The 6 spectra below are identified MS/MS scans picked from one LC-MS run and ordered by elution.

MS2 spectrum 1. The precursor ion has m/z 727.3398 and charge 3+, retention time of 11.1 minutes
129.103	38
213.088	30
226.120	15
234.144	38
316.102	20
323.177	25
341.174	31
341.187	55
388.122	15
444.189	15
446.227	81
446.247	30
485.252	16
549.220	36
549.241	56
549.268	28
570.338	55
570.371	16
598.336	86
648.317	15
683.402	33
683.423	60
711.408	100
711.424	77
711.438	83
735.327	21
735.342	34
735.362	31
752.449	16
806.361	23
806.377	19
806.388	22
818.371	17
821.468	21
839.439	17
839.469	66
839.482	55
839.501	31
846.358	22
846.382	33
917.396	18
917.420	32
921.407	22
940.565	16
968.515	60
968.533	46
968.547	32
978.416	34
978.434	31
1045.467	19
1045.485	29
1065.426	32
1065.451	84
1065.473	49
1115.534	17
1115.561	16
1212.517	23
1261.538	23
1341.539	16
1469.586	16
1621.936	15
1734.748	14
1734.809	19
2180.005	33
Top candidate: SPSRGLIQEM[+15.9949]SGDASVCPDKS
Certainty: confident
Modifications: oxidation on M10; Formula: C87H146N26O35S2; Explained intensity: 46%; Cleavages seen: 14 of 20; From protein: Semaphorin-4D (SEMA4D, Q92854); Organism: Homo sapiens; Order not fixed by the main ion series: S1-G5, P18-D19, K20-S21
Marked peaks:
129.103	38	n/a
213.088	30	n/a
226.120	15	n/a
234.144	38	y2
316.102	20	n/a
323.177	25	n/a
341.174	31	n/a
341.187	55	n/a
388.122	15	n/a
444.189	15	n/a
446.227	81	y4
446.247	30	n/a
485.252	16	b5
549.220	36	n/a
549.241	56	y5
549.268	28	b10-H2O++
570.338	55	a6
570.371	16	n/a
598.336	86	b6
648.317	15	y6
683.402	33	n/a
683.423	60	a7
711.408	100	b7
711.424	77	n/a
711.438	83	n/a
735.327	21	y7
735.342	34	n/a
735.362	31	n/a
752.449	16	n/a
806.361	23	n/a
806.377	19	y8
806.388	22	n/a
818.371	17	n/a
821.468	21	b8-H2O
839.439	17	n/a
839.469	66	b8
839.482	55	n/a
839.501	31	n/a
846.358	22	n/a
846.382	33	n/a
917.396	18	n/a
917.420	32	n/a
921.407	22	y9
940.565	16	n/a
968.515	60	b9
968.533	46	n/a
968.547	32	n/a
978.416	34	y10
978.434	31	n/a
1045.467	19	n/a
1045.485	29	n/a
1065.426	32	n/a
1065.451	84	y11
1065.473	49	n/a
1115.534	17	n/a
1115.561	16	b10
1212.517	23	y12
1261.538	23	n/a
1341.539	16	y13
1469.586	16	y14
1621.936	15	n/a
1734.748	14	y17-H2O
1734.809	19	b17
2180.005	33	parent

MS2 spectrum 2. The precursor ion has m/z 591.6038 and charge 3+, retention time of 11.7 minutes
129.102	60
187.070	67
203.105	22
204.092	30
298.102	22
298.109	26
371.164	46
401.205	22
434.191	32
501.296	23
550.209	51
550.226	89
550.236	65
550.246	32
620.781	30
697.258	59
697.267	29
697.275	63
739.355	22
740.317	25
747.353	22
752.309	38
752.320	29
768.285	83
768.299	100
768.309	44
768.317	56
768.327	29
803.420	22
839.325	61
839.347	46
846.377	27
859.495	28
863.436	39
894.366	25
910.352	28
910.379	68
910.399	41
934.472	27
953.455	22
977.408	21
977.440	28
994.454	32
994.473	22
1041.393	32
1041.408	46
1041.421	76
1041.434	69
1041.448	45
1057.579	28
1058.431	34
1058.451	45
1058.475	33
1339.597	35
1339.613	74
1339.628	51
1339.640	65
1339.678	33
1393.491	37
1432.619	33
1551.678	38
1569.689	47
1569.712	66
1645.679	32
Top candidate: RYDDM[+15.9949]AAAMKAVTEQG
Certainty: confident
Modifications: oxidation on M5; Formula: C72H117N21O27S2; Explained intensity: 32%; Cleavages seen: 9 of 15; From protein: 14-3-3 protein beta/alpha (YWHAB, P31946); Organism: Homo sapiens; Order not fixed by the main ion series: R1-D4, K10-A11, T13-E14, Q15-G16
Marked peaks:
129.102	60	n/a
187.070	67	y2-NH3
203.105	22	n/a
204.092	30	n/a
298.102	22	n/a
298.109	26	n/a
371.164	46	n/a
401.205	22	internal AVTE
434.191	32	y4
501.296	23	n/a
550.209	51	n/a
550.226	89	b4
550.236	65	n/a
550.246	32	n/a
620.781	30	b11++
697.258	59	b5
697.267	29	n/a
697.275	63	n/a
739.355	22	n/a
740.317	25	n/a
747.353	22	n/a
752.309	38	n/a
752.320	29	n/a
768.285	83	n/a
768.299	100	b6
768.309	44	n/a
768.317	56	n/a
768.327	29	n/a
803.420	22	n/a
839.325	61	b7
839.347	46	n/a
846.377	27	b8-CH4SO
859.495	28	n/a
863.436	39	y8
894.366	25	n/a
910.352	28	n/a
910.379	68	b8
910.399	41	n/a
934.472	27	y9
953.455	22	n/a
977.408	21	n/a
977.440	28	n/a
994.454	32	n/a
994.473	22	n/a
1041.393	32	n/a
1041.408	46	b9
1041.421	76	n/a
1041.434	69	n/a
1041.448	45	n/a
1057.579	28	n/a
1058.431	34	n/a
1058.451	45	n/a
1058.475	33	n/a
1339.597	35	n/a
1339.613	74	b12
1339.628	51	n/a
1339.640	65	n/a
1339.678	33	n/a
1393.491	37	n/a
1432.619	33	n/a
1551.678	38	b14-H2O
1569.689	47	n/a
1569.712	66	b14
1645.679	32	n/a

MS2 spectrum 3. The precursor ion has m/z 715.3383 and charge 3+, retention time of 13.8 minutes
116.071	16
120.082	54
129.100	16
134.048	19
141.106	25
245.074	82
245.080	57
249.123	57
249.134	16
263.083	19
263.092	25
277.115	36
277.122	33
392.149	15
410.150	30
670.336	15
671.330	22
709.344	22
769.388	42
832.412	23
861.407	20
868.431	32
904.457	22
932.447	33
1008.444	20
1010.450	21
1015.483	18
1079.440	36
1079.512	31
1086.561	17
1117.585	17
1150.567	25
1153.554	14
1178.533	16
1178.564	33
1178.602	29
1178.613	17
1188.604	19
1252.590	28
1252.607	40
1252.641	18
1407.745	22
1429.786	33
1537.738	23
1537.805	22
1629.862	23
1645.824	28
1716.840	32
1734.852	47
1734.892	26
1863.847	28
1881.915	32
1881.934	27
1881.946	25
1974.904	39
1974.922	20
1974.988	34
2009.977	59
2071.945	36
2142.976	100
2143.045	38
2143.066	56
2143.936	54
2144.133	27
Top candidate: APSEERVYM[+15.9949]VGKANSVFED
Certainty: probable
Modifications: oxidation on M9; Formula: C92H142N24O33S; Explained intensity: 25%; Cleavages seen: 5 of 18; From protein: Renin receptor (ATP6AP2, O75787); Organism: Homo sapiens; Order not fixed by the main ion series: A1-V7, M9-V10, G11-V16, E18-D19
Marked peaks:
116.071	16	n/a
120.082	54	Imm-F
129.100	16	n/a
134.048	19	n/a
141.106	25	n/a
245.074	82	y2-H2O
245.080	57	n/a
249.123	57	n/a
249.134	16	n/a
263.083	19	y2
263.092	25	n/a
277.115	36	n/a
277.122	33	n/a
392.149	15	y3-H2O
410.150	30	y3
670.336	15	n/a
671.330	22	n/a
709.344	22	parent-H2O+++
769.388	42	b7
832.412	23	n/a
861.407	20	n/a
868.431	32	n/a
904.457	22	a8
932.447	33	b8
1008.444	20	n/a
1010.450	21	n/a
1015.483	18	b9-CH4SO
1079.440	36	n/a
1079.512	31	n/a
1086.561	17	n/a
1117.585	17	n/a
1150.567	25	n/a
1153.554	14	n/a
1178.533	16	n/a
1178.564	33	b10
1178.602	29	n/a
1178.613	17	n/a
1188.604	19	n/a
1252.590	28	n/a
1252.607	40	n/a
1252.641	18	n/a
1407.745	22	n/a
1429.786	33	n/a
1537.738	23	n/a
1537.805	22	n/a
1629.862	23	n/a
1645.824	28	n/a
1716.840	32	b16-H2O
1734.852	47	b16
1734.892	26	n/a
1863.847	28	n/a
1881.915	32	b17
1881.934	27	n/a
1881.946	25	n/a
1974.904	39	n/a
1974.922	20	n/a
1974.988	34	n/a
2009.977	59	n/a
2071.945	36	n/a
2142.976	100	n/a
2143.045	38	n/a
2143.066	56	n/a
2143.936	54	n/a
2144.133	27	n/a

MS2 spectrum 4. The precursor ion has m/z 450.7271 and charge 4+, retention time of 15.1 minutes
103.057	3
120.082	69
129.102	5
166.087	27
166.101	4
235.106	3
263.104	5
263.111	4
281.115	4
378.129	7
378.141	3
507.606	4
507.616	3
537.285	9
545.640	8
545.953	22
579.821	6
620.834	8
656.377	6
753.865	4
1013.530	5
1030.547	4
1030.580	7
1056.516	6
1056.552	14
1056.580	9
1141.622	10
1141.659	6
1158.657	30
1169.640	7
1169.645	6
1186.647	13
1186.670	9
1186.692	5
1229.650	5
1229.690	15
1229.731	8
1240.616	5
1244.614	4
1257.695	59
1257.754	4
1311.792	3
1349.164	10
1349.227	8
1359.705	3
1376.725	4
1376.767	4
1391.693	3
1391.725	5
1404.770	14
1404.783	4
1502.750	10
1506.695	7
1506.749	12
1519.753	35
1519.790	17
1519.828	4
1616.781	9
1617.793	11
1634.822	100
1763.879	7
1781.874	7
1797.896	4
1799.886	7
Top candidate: KFDRQGRGQIAFDDF
Certainty: probable
Modifications: none; Formula: C80H118N24O24; Explained intensity: 63%; Cleavages seen: 6 of 14; From protein: Programmed cell death protein 6 (PDCD6, O75340); Organism: Homo sapiens; Order not fixed by the main ion series: K1-Q9
Marked peaks:
103.057	3	n/a
120.082	69	Imm-F
129.102	5	n/a
166.087	27	y1
166.101	4	n/a
235.106	3	n/a
263.104	5	y2-H2O
263.111	4	n/a
281.115	4	y2
378.129	7	y3-H2O
378.141	3	n/a
507.606	4	n/a
507.616	3	n/a
537.285	9	b9++
545.640	8	n/a
545.953	22	n/a
579.821	6	n/a
620.834	8	b11-NH3++
656.377	6	n/a
753.865	4	y13-H2O++
1013.530	5	n/a
1030.547	4	n/a
1030.580	7	n/a
1056.516	6	n/a
1056.552	14	b9-NH3
1056.580	9	n/a
1141.622	10	n/a
1141.659	6	n/a
1158.657	30	a10
1169.640	7	b10-NH3
1169.645	6	n/a
1186.647	13	b10
1186.670	9	n/a
1186.692	5	n/a
1229.650	5	n/a
1229.690	15	a11
1229.731	8	n/a
1240.616	5	n/a
1244.614	4	n/a
1257.695	59	b11
1257.754	4	n/a
1311.792	3	n/a
1349.164	10	n/a
1349.227	8	n/a
1359.705	3	n/a
1376.725	4	n/a
1376.767	4	a12
1391.693	3	y12-H2O
1391.725	5	n/a
1404.770	14	b12
1404.783	4	n/a
1502.750	10	b13-NH3
1506.695	7	y13-H2O
1506.749	12	n/a
1519.753	35	n/a
1519.790	17	b13
1519.828	4	n/a
1616.781	9	b14-H2O
1617.793	11	b14-NH3
1634.822	100	b14
1763.879	7	n/a
1781.874	7	n/a
1797.896	4	n/a
1799.886	7	parent

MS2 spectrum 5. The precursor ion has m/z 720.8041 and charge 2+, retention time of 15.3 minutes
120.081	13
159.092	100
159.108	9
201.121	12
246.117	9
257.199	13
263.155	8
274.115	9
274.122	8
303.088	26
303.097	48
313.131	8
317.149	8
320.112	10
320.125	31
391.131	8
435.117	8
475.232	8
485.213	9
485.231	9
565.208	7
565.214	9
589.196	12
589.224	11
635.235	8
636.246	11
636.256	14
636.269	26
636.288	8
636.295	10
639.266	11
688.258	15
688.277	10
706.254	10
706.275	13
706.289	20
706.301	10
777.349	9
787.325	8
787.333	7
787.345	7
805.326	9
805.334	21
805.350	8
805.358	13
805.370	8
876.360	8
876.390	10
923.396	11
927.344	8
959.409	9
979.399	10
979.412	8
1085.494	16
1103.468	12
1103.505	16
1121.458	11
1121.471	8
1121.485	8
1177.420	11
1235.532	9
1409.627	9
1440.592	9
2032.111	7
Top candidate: VTDDGM[+15.9949]AVATGSWD
Certainty: probable
Modifications: oxidation on M6; Formula: C59H89N15O25S; Explained intensity: 34%; Cleavages seen: 6 of 13; Order not fixed by the main ion series: V1-T2, D3-M6, T10-S12, W13-D14
Marked peaks:
120.081	13	n/a
159.092	100	Imm-W
159.108	9	n/a
201.121	12	b2
246.117	9	n/a
257.199	13	n/a
263.155	8	n/a
274.115	9	n/a
274.122	8	n/a
303.088	26	n/a
303.097	48	n/a
313.131	8	n/a
317.149	8	n/a
320.112	10	n/a
320.125	31	y2
391.131	8	n/a
435.117	8	internal DDGM[+15.9949]
475.232	8	n/a
485.213	9	n/a
485.231	9	n/a
565.208	7	n/a
565.214	9	y5
589.196	12	n/a
589.224	11	n/a
635.235	8	b6
636.246	11	n/a
636.256	14	y6
636.269	26	n/a
636.288	8	n/a
636.295	10	n/a
639.266	11	n/a
688.258	15	b7-H2O
688.277	10	n/a
706.254	10	n/a
706.275	13	b7
706.289	20	n/a
706.301	10	n/a
777.349	9	n/a
787.325	8	n/a
787.333	7	b8-H2O
787.345	7	n/a
805.326	9	n/a
805.334	21	b8
805.350	8	n/a
805.358	13	n/a
805.370	8	n/a
876.360	8	n/a
876.390	10	b9
923.396	11	n/a
927.344	8	n/a
959.409	9	b10-H2O
979.399	10	n/a
979.412	8	n/a
1085.494	16	n/a
1103.468	12	b12-H2O
1103.505	16	n/a
1121.458	11	n/a
1121.471	8	b12
1121.485	8	n/a
1177.420	11	n/a
1235.532	9	n/a
1409.627	9	n/a
1440.592	9	parent
2032.111	7	n/a

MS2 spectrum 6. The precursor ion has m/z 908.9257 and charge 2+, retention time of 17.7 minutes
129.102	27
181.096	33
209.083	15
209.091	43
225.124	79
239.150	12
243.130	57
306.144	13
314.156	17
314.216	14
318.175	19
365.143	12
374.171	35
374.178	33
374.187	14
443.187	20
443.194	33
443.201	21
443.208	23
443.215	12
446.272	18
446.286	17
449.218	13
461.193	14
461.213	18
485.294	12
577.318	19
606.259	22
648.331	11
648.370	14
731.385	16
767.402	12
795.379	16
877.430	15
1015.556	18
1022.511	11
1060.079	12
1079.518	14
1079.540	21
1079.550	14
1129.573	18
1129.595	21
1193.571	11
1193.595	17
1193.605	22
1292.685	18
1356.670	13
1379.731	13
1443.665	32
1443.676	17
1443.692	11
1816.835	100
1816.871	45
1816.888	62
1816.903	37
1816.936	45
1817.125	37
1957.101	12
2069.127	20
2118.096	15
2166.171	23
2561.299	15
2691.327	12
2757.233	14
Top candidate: [+42.0106]-SIMSYNGGAVM[+15.9949]AMKGKN
Certainty: probable
Other candidates: [+42.0106]-SIMSYNGGAVMAM[+15.9949]KGKN - unlikely
The site of the modification is ambiguous.
Modifications: acetylation on the N-terminus and oxidation on M11; Formula: C75H125N21O25S3; Explained intensity: 38%; Cleavages seen: 10 of 16; From protein: Proteasome subunit beta type-3 (PSMB3, P49720); Organism: Homo sapiens; Order not fixed by the main ion series: S1-I2, G8-V10, M11-A12, G15-N17
Marked peaks under the best match:
129.102	27	n/a
181.096	33	n/a
209.083	15	n/a
209.091	43	n/a
225.124	79	b2-H2O
239.150	12	n/a
243.130	57	b2
306.144	13	n/a
314.156	17	n/a
314.216	14	internal KGK
318.175	19	y3
365.143	12	internal SYN
374.171	35	b3
374.178	33	n/a
374.187	14	n/a
443.187	20	n/a
443.194	33	b4-H2O
443.201	21	n/a
443.208	23	n/a
443.215	12	n/a
446.272	18	y4
446.286	17	n/a
449.218	13	n/a
461.193	14	n/a
461.213	18	b4
485.294	12	n/a
577.318	19	y5
606.259	22	b5-H2O
648.331	11	n/a
648.370	14	n/a
731.385	16	y7-CH4SO
767.402	12	n/a
795.379	16	y7
877.430	15	y8-NH3
1015.556	18	n/a
1022.511	11	y10
1060.079	12	n/a
1079.518	14	n/a
1079.540	21	y11
1079.550	14	n/a
1129.573	18	y12-CH4SO
1129.595	21	n/a
1193.571	11	y12
1193.595	17	n/a
1193.605	22	n/a
1292.685	18	n/a
1356.670	13	n/a
1379.731	13	n/a
1443.665	32	n/a
1443.676	17	y14
1443.692	11	n/a
1816.835	100	parent
1816.871	45	n/a
1816.888	62	n/a
1816.903	37	n/a
1816.936	45	n/a
1817.125	37	n/a
1957.101	12	n/a
2069.127	20	n/a
2118.096	15	n/a
2166.171	23	n/a
2561.299	15	n/a
2691.327	12	n/a
2757.233	14	n/a

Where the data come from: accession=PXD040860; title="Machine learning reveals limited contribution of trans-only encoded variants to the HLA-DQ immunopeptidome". The sample was taken from Homo sapiens. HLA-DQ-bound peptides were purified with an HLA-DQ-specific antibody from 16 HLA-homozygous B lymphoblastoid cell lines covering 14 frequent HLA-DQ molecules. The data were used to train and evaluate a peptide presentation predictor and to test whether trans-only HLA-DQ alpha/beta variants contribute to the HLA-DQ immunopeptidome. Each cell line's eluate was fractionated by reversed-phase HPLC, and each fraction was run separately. Digestion protocol: none (no protease). Source instrument: TripleTOF 5600.